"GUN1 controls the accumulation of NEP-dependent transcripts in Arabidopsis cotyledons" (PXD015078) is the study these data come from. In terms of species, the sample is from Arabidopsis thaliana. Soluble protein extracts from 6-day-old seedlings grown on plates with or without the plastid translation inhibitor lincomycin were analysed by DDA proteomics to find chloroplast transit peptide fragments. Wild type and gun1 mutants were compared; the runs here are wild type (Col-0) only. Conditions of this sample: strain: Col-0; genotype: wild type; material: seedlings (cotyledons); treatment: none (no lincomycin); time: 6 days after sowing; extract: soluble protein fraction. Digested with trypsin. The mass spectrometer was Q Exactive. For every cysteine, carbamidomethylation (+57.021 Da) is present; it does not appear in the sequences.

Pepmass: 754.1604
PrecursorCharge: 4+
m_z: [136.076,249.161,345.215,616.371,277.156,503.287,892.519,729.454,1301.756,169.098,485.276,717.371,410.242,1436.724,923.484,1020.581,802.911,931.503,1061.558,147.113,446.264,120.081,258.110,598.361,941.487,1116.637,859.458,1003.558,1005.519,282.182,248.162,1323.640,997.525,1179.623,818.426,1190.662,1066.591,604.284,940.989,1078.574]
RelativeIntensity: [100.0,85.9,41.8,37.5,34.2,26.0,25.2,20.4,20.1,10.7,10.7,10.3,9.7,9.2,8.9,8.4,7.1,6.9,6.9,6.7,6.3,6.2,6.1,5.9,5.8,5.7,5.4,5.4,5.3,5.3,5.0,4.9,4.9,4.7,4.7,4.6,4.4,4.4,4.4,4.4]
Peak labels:
imm(F) 120.08
imm(Y) 136.08
y1 147.11
internal PA 169.10
y2 248.16
a2 249.16
internal AGE 258.11
b2 277.16
internal IPA 282.18
y3 345.22
internal PAIQ 410.24
y4 446.26
y5-18 485.28
y5 503.29
y6-18 598.36
y6 616.37
y7 729.45
y8 892.52
b17^2 940.99
b17^2 isotope 941.49
b18^2 997.53
y9-17 1003.56
y9 1020.58
b19^2 1061.56
y20^2 1116.64
y12 1301.76
Proposed peptide: YLAGETFTLTDLHHIPAIQYLLGTPTK (high, 99%)
Mods: none
Elemental formula: C141H217N33O40
Mass error: +5.4 ppm
Matched intensity: 86%
Cleavages seen: 13 of 26
Measured neutral mass: 3012.612 Da
Residues whose order the peaks leave open: Y1-L2, A3-F7, T8-I15, P16-A17